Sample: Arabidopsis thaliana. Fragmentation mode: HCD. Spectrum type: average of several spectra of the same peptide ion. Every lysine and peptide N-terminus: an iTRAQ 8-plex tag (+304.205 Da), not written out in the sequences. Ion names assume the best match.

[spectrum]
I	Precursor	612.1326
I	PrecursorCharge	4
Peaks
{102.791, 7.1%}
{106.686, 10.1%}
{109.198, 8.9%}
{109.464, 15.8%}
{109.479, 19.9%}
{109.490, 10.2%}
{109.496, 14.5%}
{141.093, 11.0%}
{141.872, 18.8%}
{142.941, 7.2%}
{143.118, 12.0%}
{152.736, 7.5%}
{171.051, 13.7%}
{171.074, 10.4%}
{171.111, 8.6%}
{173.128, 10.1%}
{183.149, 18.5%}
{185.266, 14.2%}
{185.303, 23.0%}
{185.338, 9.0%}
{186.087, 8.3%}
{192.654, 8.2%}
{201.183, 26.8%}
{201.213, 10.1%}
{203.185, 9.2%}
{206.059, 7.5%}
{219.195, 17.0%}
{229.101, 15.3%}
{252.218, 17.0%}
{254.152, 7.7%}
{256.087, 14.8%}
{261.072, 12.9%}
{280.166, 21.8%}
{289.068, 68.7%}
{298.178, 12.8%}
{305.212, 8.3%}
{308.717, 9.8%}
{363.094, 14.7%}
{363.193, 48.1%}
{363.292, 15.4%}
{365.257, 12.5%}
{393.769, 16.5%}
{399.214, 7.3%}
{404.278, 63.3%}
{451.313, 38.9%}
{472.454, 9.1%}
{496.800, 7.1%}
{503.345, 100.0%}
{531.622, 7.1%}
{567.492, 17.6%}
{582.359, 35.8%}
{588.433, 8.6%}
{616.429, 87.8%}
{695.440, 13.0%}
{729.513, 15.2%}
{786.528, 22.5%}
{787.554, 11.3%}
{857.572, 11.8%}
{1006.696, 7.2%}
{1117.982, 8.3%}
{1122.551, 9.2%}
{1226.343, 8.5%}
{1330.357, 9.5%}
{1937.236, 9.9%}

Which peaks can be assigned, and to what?
451.313 is y1; 582.359 is y2; 695.440 is y3; 404.278 is b1; 503.345 is b2; 616.429 is b3; 729.513 is b4; 786.528 is b5; 857.572 is b6; 588.433 is a3; 186.087 is int. AGG; 280.166 is int. PLS-H2O; 298.178 is int. PLS; 305.212 is tag ion

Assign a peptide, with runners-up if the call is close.
1) VVILGAAGGIGQPLSLLMK [99%]

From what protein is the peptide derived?
Malate dehydrogenase 2, mitochondrial (At3g15020, Q9LKA3), residues 32 to 50.

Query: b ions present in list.
b1, b2, b3, b4, b5 and b6.

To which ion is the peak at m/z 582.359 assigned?
Peak at m/z 582.359, assigned y2: the last 2 residues (MK), charge 1+.